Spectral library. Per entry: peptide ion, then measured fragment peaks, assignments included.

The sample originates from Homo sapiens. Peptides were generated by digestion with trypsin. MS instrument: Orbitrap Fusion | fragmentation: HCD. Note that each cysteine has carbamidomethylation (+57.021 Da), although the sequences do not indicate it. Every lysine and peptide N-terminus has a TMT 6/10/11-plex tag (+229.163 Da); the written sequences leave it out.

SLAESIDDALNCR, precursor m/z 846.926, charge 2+
110.071 7
120.080 7
133.042 5 imm C(cam)
136.075 4
173.455 29
173.465 8
175.119 20 y1
176.159 6
188.159 7
230.170 53 intact tag
245.180 4
248.181 16
289.208 9 a1
317.202 31 b1
318.124 8 y2-NH3
335.148 6 y2
376.275 17
402.292 11 a2
415.138 7
430.285 25 b2
432.165 13 y3-NH3
473.328 7 a3
501.324 28 b3
545.258 3
562.276 5 y4
602.369 4 a4
630.366 39 b4
633.313 100 y5
639.366 4
651.412 10
659.319 22
699.386 5 b5-H2O
717.400 22 b5
748.341 60 y6
801.424 6
802.484 4 a6
812.470 7 b6-H2O
826.427 4
830.484 10 b6
837.920 33 prec-H2O++
842.449 4
863.367 13 y7
905.472 5
945.509 37 b7
976.453 13 y8
982.512 4
1013.578 4
1042.529 4 b8-H2O
1059.532 4
1060.536 74 b8
1063.486 29 y9
1131.570 25 b9
1192.525 19 y10
1244.664 14 b10
1245.651 5
1263.562 37 y11
1358.695 7 b11
1376.643 20 y12
1463.681 20
1517.695 6
1518.703 10
1534.717 35
1535.718 70
1538.726 30
Est. probability: 0.99

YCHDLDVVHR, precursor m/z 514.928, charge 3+
110.071 40 imm H
120.081 2
157.061 3
173.456 6
175.119 25 y1
201.124 4
230.170 7 intact tag
248.181 9
252.145 3
253.093 4 int HD
286.163 2
295.151 6 y2-NH3
300.161 2
312.178 9 y2
331.166 3
331.668 57
345.665 19 b3++
365.239 2 a1
367.186 12
373.573 3
376.276 4
389.181 3
393.233 9 b1
402.677 4
403.178 100 b4++
410.260 3
411.216 5
411.246 20 y3
445.723 5
459.721 7 b5++
462.254 4
473.328 4
495.759 3 y8++
499.063 2
501.806 2
508.230 6 b6-H2O++
508.923 6 prec-H2O+++
510.315 33 y4
516.733 2
517.234 45 b6++
525.269 8 a2
531.964 6
532.779 3
552.772 4
553.265 37 b2
566.769 6 b7++
570.306 6
570.380 3
608.316 4 y5-NH3
619.330 5
619.871 5
625.342 51 y5
635.341 3
662.329 3 a3
690.324 6 b3
721.401 2 y6-NH3
738.427 40 y6
805.351 9 b4
835.448 2 y7-H2O
836.433 2 y7-NH3
853.453 31 y7
1033.461 4 b6
1132.531 3 b7
1231.598 4 b8
Est. probability: 0.99

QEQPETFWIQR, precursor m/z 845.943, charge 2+
110.071 33
120.081 12 imm F
159.092 36 imm W
173.458 38
175.119 71 y1
230.170 82 intact tag
248.181 53
274.187 26
286.151 19 y2-NH3
303.178 8 y2
310.140 7
329.238 8
330.234 20 a1
358.228 44 b1
376.275 26
387.271 9
459.278 17 a2
487.272 53 b2
504.299 7
542.350 18
544.318 7
576.829 9
582.382 9
587.336 19 a3
601.387 42
615.331 70 b3
655.434 22
695.391 10
695.467 12
749.414 8 y5
823.933 11
836.937 13 prec-H2O++
837.430 46 prec-NH3++
841.427 24 b5
850.458 33 y6
924.461 11 b6-H2O
942.474 23 b6
1027.506 10
1027.840 8
1059.539 9
1061.545 9 a7
1073.545 9
1074.560 15
1076.553 100 y8
1089.543 43 b7
1092.547 9
1152.652 20
1187.614 12
1195.687 7
1204.613 31 y9
1221.668 8
1247.624 7 a8
1275.626 25 b8
1333.652 49 y10
1388.714 13 b9
1389.714 16 b9 13C
1444.695 7
1461.721 12
1462.716 16
1515.739 7
1516.740 13
1532.753 34
1533.749 66
1534.750 74
Est. probability: 0.99

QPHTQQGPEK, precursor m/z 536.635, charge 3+
149.045 6
167.055 17
173.460 8
223.063 5
230.113 8 int TQ
230.170 13 intact tag
239.095 7
281.050 7
282.676 41
292.684 5 y3-H2O++
296.674 23 b3++
299.061 89
301.689 17 y3++
324.194 9
325.184 8
333.199 7
338.192 20 b4-H2O++
344.977 7
346.705 9
347.197 26 b4++
355.711 9
358.229 32 b1
359.028 11
376.275 25 y1
385.224 6 y5-H2O++
388.224 9
389.213 9
397.230 8
402.221 25 b5-H2O++
410.733 4
411.227 28 b5++
415.036 29
419.740 14
449.253 9 y6-H2O++
455.281 5 b2
461.259 7
466.251 8 b6-H2O++
466.746 5 b6-NH3++
475.256 20 b6++
487.308 5 y2-H2O
494.761 5 b7-H2O++
503.108 6
503.767 17 b7++
505.319 11 y2
524.956 16
530.631 23 prec-H2O+++
530.962 38 prec-NH3+++
564.346 10 a3
592.340 38 b3
602.371 56 y3
625.838 6 y9++
649.359 6
658.392 5
659.393 100 y4
675.378 5 b4-H2O
693.389 14 b4
726.389 5
769.441 7 y5-H2O
770.425 23 y5-NH3
787.452 32 y5
821.447 7 b5
898.482 10 y6-NH3
915.511 7 y6
1016.561 5 y7
Est. probability: 0.99